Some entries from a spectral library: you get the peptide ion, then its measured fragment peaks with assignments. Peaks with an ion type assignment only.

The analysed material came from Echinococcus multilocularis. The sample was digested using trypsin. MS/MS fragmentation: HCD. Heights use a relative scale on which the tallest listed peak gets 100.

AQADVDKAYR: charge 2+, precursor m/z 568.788
84.045, 9 (imm Q-NH3)
84.081, 35 (imm K-NH3)
101.072, 9 (imm Q)
136.076, 12 (imm Y)
172.108, 8 (a2+)
175.119, 40 (y1+)
183.077, 75 (b2-NH3+)
200.103, 100 (b2+)
271.140, 12 (b3+)
338.183, 12 (y2+)
376.209, 12 (y6++)
409.221, 23 (y3+)
433.724, 9 (y7++)
469.240, 21 (y8++)
524.263, 17 (y9-H2O++)
524.760, 37 (y9-NH3++)
533.263, 9 (y9++)
537.319, 57 (y4+)
560.269, 10 (prec-NH3++)
652.342, 41 (y5+)
751.407, 44 (y6+)
866.436, 32 (y7+)
937.470, 88 (y8+)
Assignment confidence: 0.99

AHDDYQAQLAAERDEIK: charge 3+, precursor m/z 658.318
136.076, 70 (imm Y)
147.113, 68 (y1+)
181.110, 27 (a2+)
200.103, 13 (internal-QA)
209.104, 100 (b2+)
260.197, 27 (y2+)
324.130, 15 (b3+)
439.157, 16 (b4+)
602.219, 19 (b5+)
634.637, 18 (y16+++)
730.275, 32 (b6+)
801.308, 19 (b7+)
860.449, 39 (y7+)
882.922, 22 (y15++)
929.371, 17 (b8+)
931.487, 61 (y8+)
1044.573, 43 (y9+)
1113.517, 16 (b10+)
1172.633, 18 (y10+)
1243.655, 16 (y11+)
Assignment confidence: 0.99

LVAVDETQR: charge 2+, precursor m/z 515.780
72.082, 80 (imm V)
84.045, 5 (imm E-H2O)
86.097, 100 (imm L/I)
101.071, 5 (imm Q)
112.087, 6 (imm R-NH3)
143.118, 18 (internal-VA-CO)
171.112, 7 (internal-VA)
175.119, 19 (y1+)
185.165, 95 (a2+)
213.160, 48 (b2+)
230.115, 5 (internal-TQ)
284.198, 13 (b3+)
404.227, 12 (y3+)
533.268, 27 (y4+)
648.297, 29 (y5+)
747.361, 19 (y6+)
818.401, 77 (y7+)
Assignment confidence: 0.99

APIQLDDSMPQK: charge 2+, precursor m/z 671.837
101.071, 10 (imm Q)
104.053, 7 (imm M)
129.102, 30 (y1-H2O+)
130.086, 13 (y1-NH3+)
141.102, 49 (a2+)
147.113, 20 (y1+)
169.097, 62 (b2+)
183.149, 38 (internal-PI-CO)
211.144, 15 (internal-PI)
226.118, 39 (internal-PQ)
242.149, 16 (internal-IQ)
258.144, 7 (y2-NH3+)
264.170, 8 (b3-H2O+)
282.181, 11 (b3+)
339.203, 28 (internal-PIQ)
372.224, 100 (y3+)
410.239, 13 (b4+)
503.263, 6 (y4+)
590.298, 15 (y5+)
705.322, 9 (y6+)
820.351, 21 (y7+)
933.435, 28 (y8+)
1044.468, 20 (y9-NH3+)
1061.489, 17 (y9+)
1174.571, 10 (y10+)
Assignment confidence: 0.99

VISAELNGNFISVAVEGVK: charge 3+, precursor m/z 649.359
147.112, 25 (y1+)
185.165, 89 (a2+)
213.160, 33 (b2+)
258.145, 14 (internal-SVA)
288.118, 18 (internal-SAE)
303.202, 28 (y3+)
432.244, 20 (y4+)
462.232, 17 (internal-NFIS)
500.267, 12 (b5+)
531.316, 27 (y5+)
602.351, 42 (y6+)
701.413, 21 (y7+)
784.431, 16 (b8+)
788.451, 100 (y8+)
901.522, 22 (y9+)
1048.599, 12 (y10+)
Assignment confidence: 0.99

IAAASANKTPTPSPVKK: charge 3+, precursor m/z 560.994
129.103, 100 (y1-H2O+)
130.087, 24 (y1-NH3+)
147.113, 32 (y1+)
157.134, 82 (a2+)
185.129, 97 (b2+)
256.166, 31 (b3+)
275.208, 21 (y2+)
471.329, 26 (y4+)
655.415, 50 (y6+)
677.888, 18 (y13++)
748.923, 33 (y15++)
784.443, 29 (y16++)
853.516, 70 (y8+)
954.561, 31 (y9+)
Assignment confidence: 0.99